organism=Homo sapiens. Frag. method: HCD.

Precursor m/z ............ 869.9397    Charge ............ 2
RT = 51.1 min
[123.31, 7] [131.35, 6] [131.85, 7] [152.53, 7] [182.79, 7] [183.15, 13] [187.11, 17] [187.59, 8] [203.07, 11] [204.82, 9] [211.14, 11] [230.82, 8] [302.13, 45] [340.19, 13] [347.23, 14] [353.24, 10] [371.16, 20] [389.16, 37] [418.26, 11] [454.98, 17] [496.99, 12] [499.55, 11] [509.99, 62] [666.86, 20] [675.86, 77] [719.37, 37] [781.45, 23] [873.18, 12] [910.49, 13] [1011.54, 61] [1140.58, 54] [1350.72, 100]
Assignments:
mz,ion
183.15,int. PL-CO
187.11,int. VS
203.07,b2
211.14,int. PL
302.13,b3
340.19,int. PLE
347.23,y3
371.16,b4-H2O
389.16,b4
418.26,y4
666.86,y12-H2O(2+)
675.86,y12(2+)
719.37,y13(2+)
781.45,y7
910.49,y8
1011.54,y9
1140.58,y10
1350.72,y12
Shortlist:
1) SDVSPLETESYLASLK (99%)
Modified residues: none
Chemical formula: C76H123N17O29
Theoretical neutral mass: 1737.8673 Da
Error: -1.4 ppm
Matched intensity: 76%
Cleavages seen: 9 of 15
From protein: Ropporin-1-like protein (ROPN1L, Q96C74)
Residues the ladder does not order: S1-D2, P5-L6, S10-L12, S14-K16